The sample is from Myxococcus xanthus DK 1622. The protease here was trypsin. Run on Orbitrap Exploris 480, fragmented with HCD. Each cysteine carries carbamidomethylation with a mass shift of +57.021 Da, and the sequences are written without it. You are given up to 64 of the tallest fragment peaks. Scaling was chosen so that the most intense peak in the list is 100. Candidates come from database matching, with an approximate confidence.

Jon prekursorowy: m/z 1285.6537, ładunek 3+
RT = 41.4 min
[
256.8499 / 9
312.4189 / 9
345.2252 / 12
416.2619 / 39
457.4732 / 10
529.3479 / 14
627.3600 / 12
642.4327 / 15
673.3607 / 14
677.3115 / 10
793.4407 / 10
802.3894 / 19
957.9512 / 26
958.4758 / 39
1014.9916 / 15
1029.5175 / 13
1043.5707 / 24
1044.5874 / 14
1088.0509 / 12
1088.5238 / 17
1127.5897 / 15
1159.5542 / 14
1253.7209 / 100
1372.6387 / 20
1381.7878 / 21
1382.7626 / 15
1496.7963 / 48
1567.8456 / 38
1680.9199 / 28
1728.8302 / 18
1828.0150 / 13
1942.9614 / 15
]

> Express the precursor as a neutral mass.
A neutral mass of 3853.939 Da follows from (m/z − 1.00728) × 3.

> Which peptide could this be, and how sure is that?
RQQM[+15.9949]IEGVAEVDDQLGELFLADQPISNEALIAAVR - near certain, 99%

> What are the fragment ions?
345.2252: y3; 416.2619: y4; 529.3479: y5; 627.3600: y12^2; 642.4327: y6; 802.3894: b6; 957.9512: b17^2; 958.4758: b8; 1029.5175: b9; 1043.5707: y10; 1253.7209: y12; 1372.6387: b12; 1381.7878: y13; 1496.7963: y14; 1567.8456: y15; 1680.9199: y16; 1728.8302: b15; 1828.0150: y17